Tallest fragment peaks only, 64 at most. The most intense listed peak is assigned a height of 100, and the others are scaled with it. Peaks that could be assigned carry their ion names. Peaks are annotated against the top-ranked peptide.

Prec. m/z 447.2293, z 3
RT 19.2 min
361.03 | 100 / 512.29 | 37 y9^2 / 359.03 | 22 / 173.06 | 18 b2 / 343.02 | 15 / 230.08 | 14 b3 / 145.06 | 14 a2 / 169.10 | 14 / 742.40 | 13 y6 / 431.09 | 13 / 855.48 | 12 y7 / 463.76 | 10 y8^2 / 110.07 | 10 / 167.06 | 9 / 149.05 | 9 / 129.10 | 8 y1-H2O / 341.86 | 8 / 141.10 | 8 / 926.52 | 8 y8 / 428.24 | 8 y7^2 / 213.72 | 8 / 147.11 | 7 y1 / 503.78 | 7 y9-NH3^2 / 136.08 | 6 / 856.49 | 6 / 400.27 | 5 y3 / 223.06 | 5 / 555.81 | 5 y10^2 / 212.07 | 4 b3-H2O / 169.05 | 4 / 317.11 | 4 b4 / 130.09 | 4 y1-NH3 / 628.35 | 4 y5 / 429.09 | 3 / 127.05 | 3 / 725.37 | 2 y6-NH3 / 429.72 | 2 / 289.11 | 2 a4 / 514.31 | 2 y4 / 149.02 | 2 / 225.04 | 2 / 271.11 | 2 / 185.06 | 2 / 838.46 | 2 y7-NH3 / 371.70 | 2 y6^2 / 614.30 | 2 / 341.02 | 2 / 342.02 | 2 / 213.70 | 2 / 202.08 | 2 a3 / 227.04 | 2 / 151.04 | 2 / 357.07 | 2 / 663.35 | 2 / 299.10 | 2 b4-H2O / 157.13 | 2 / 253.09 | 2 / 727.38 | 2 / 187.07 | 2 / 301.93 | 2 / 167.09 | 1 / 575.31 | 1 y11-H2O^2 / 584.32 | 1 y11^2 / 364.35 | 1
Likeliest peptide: N(+0.98)GGSPALNNNPRK [98%]
Modified residues: deamidation on N1
Calculated mass: 1338.6640 Da
Bonds covered: 10 of 12
From protein: Phospholipid phosphatase 3 (Plpp3, Q99JY8)
Order not fixed by the main ion series: N1-G2, P11-R12

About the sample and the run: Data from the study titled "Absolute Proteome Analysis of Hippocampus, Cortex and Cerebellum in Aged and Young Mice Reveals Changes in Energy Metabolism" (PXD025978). Source organism: Mus musculus. The sample: strain: C57BL/10J; extract: SDS lysate, MED FASP LysC and trypsin digest. Enzyme: trypsin. Note that the data were acquired on Q Exactive HF with HCD fragmentation.